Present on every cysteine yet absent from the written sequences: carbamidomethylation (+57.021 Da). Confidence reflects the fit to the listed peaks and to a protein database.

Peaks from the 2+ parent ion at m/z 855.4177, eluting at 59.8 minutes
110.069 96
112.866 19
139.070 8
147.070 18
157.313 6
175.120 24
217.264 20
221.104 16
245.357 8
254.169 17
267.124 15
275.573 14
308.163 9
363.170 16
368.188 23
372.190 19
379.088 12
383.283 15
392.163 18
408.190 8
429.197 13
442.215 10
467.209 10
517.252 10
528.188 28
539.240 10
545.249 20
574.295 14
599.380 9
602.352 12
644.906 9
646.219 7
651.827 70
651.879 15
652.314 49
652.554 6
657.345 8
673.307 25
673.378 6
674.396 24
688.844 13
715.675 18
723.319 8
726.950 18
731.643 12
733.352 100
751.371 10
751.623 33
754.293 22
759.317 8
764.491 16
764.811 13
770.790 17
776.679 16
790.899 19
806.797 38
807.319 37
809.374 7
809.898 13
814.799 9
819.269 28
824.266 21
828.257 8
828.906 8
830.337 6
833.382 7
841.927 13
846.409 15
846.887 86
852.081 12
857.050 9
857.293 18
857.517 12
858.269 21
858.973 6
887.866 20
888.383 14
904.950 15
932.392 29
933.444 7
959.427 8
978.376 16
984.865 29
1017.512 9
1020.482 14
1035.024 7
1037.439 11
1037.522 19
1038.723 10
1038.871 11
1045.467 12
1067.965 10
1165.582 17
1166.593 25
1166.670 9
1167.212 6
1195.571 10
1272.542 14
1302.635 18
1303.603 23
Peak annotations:
- y1, 175.120
- y6, 602.352
- y10, 1037.522
- y11, 1165.582
- y12, 1302.635
- y12(2+), 651.827
- y13(2+), 733.352
- b3, 408.190
- b4, 545.249
- b5, 673.307
- b8, 1037.439
- y10-NH3, 1020.482
- y11-H2O(2+), 574.295
- parent-H2O(2+), 846.409
- parent-NH3(2+), 846.887
- immonium H, 110.069
Ranked matches:
1. MLYHQGCFAGGTVLR (99%)
Mods: only the fixed ones
Molecular formula: C75H116N22O20S2
Theoretical neutral mass: 1708.8178 Da
Mass error: +1.8 ppm
Matched intensity: 31%
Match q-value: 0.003

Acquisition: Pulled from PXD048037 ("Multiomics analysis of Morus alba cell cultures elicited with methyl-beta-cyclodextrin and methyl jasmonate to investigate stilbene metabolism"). Sampled organism(s): Morus alba. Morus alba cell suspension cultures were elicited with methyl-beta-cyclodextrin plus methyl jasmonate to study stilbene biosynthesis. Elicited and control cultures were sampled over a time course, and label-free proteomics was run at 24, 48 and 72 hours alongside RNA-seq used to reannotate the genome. Conditions of this sample: material: suspension culture cells; extract: total protein, phenol extraction, tryptic digest. The peptides come from proteins digested with trypsin. MS/MS on 6550 iFunnel Q-TOF LC/MS, fragmentation by CID.